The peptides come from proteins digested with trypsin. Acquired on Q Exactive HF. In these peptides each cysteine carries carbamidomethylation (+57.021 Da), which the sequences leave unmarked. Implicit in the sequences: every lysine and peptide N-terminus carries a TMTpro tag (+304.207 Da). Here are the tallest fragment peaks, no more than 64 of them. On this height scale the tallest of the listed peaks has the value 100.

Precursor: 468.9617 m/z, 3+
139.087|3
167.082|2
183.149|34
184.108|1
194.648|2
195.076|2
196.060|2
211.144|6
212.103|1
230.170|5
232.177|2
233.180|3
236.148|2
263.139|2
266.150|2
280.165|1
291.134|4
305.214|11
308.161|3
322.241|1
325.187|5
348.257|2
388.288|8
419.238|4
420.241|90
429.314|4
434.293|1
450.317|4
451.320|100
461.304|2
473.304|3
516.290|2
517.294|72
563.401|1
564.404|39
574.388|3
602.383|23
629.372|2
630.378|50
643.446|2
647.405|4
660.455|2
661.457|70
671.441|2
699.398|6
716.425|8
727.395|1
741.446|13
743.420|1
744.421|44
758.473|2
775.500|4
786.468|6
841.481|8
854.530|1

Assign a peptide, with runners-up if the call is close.
DPLNPIK
ID confidence: confident

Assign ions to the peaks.
183.149 internal-PL-CO, 184.108 internal-NP-CO, 211.144 internal-PL, 212.103 internal-NP, 305.214 cleaved tag, 325.187 internal-PLN, 420.241 b1, 434.293 y1-NH3, 451.320 y1, 517.294 b2, 564.404 y2, 602.383 a3, 630.378 b3, 643.446 y3-H2O, 661.457 y3, 716.425 a4, 727.395 b4-NH3, 744.421 b4, 758.473 y4-NH3, 775.500 y4, 841.481 b5

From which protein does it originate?
inorganic diphosphatase (Ppa1, Q499R7), residues 106 to 112.